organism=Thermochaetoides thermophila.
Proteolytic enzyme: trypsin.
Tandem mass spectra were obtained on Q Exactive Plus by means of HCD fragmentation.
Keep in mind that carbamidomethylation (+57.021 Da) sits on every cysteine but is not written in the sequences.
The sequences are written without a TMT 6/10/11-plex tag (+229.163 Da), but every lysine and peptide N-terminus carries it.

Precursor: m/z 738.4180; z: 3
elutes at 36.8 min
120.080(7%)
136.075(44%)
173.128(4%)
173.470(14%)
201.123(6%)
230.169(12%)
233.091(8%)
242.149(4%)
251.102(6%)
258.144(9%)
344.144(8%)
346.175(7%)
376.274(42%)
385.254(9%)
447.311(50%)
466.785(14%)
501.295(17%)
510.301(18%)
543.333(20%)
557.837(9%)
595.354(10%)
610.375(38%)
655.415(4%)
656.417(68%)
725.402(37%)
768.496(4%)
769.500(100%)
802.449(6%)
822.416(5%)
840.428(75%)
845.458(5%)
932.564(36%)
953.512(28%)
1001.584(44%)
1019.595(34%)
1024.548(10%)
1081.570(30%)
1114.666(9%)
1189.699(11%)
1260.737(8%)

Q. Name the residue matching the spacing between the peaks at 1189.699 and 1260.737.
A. They sit 71.038 apart, and that matches alanine (A) (residue mass 71.037).

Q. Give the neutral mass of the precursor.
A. Subtract 1.00728 from the m/z and multiply the result by 3: 2212.232 Da.

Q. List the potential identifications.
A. ALELLYSLGALDDYAK (prob. 0.99)

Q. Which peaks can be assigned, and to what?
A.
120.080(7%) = unknown
136.075(44%) = imm Y
173.128(4%) = internal SL-28
173.470(14%) = unknown
201.123(6%) = internal SL
230.169(12%) = whole tag
233.091(8%) = internal YS-18
242.149(4%) = internal LGA
251.102(6%) = internal YS
258.144(9%) = internal SLG
344.144(8%) = internal LDD
346.175(7%) = unknown
376.274(42%) = y1
385.254(9%) = unknown
447.311(50%) = y2
466.785(14%) = unknown
501.295(17%) = unknown
510.301(18%) = unknown
543.333(20%) = b3
557.837(9%) = unknown
595.354(10%) = unknown
610.375(38%) = y3
655.415(4%) = unknown
656.417(68%) = b4
725.402(37%) = y4
768.496(4%) = unknown
769.500(100%) = b5
802.449(6%) = unknown
822.416(5%) = y5-18
840.428(75%) = y5
845.458(5%) = unknown
932.564(36%) = b6
953.512(28%) = y6
1001.584(44%) = b7-18
1019.595(34%) = b7
1024.548(10%) = y7
1081.570(30%) = y8
1114.666(9%) = b8-18
1189.699(11%) = b9
1260.737(8%) = b10

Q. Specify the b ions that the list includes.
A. b3, b4, b5, b6, b7, b9 and b10.

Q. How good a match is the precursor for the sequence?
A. Compared with the calculated m/z (738.4205), the error amounts to -3.4 ppm.

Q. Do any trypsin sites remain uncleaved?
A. No, none.

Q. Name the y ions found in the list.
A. y1, y2, y3, y4, y5, y6, y7 and y8.